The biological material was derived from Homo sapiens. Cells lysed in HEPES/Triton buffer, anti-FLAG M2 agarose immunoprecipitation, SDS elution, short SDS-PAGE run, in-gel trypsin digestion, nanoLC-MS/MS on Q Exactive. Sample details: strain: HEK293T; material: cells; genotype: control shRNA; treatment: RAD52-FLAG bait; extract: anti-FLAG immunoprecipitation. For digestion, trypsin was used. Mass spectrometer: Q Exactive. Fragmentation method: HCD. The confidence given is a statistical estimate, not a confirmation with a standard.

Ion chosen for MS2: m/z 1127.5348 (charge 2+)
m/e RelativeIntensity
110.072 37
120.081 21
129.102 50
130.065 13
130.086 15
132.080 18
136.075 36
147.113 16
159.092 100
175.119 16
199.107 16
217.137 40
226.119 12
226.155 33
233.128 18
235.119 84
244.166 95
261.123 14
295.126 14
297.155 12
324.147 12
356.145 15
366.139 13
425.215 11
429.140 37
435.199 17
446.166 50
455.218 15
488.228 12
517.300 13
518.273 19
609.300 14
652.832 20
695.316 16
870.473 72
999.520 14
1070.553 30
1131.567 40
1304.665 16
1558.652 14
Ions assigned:
147.113: y1
244.166: y2
517.300: y5
870.473: y8
999.520: y9
1070.553: y10
1304.665: y12
652.832: y12²⁺
488.228: b4
129.102: y1-H2O
130.086: y1-NH3
226.155: y2-H2O
217.137: a2
199.107: int(TP)
226.119: int(PQ)
233.128: int(PY-CO)
235.119: int(PH)
261.123: int(PY)
425.215: int(PQQA)
435.199: int(PHAE)
446.166: int(WGSD)
695.316: int(PYPHAE)
110.072: imm H
136.075: imm Y
159.092: imm W
Candidates:
- MLWGSDPYPHAEPQQATTPK	90%
Formula: C101H148N26O31S; Theoretical neutral mass: 2253.0525 Da; Precursor error: +1.2 ppm; Share of listed intensity explained: 75%; Cleavages seen: 8 of 19; Species: Homo sapiens; Order taken from the database: M1-G4, S5-Y8, P9-H10, P13-Q15, A16-T18